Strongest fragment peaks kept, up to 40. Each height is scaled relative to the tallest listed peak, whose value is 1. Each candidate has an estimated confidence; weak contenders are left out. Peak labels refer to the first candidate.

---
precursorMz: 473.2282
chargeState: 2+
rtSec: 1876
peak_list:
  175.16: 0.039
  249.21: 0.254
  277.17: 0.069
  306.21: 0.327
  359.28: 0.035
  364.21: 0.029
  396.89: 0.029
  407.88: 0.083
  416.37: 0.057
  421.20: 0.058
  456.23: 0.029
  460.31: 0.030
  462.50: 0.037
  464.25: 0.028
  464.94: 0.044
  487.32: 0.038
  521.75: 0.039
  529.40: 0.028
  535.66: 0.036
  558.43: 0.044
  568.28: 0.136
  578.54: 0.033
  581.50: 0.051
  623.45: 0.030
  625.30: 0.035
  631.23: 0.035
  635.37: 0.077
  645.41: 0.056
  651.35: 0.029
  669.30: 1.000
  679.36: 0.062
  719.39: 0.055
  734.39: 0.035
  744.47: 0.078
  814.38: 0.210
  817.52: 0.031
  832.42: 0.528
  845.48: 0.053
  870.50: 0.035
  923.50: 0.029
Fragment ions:
- 669.30: y5
- 832.42: y6
- 306.21: y2
- 249.21: a2
- 814.38: y6-H2O
- 568.28: y4
- 407.88: y6-H2O++
- 277.17: b2
- 421.20: y3
- 175.16: y1
- 651.35: y5-H2O
- 464.25: precursor-H2O++
First choice: IYTFDMR
Posterior probability: 99%
Not ruled out: none
Mods: none | Formula: C43H64N10O12S | Precursor mass error: -0.8 ppm | Explained intensity: 70% | Bond coverage: 6 of 6 | Precursor neutral mass: 944.442 Da | Order not fixed by the main ion series: none

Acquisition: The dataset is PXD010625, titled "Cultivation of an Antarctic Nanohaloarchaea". Proteolysis: trypsin. The instrument was Orbitrap Fusion Lumos. Fragment tolerance: 0.5 m/z.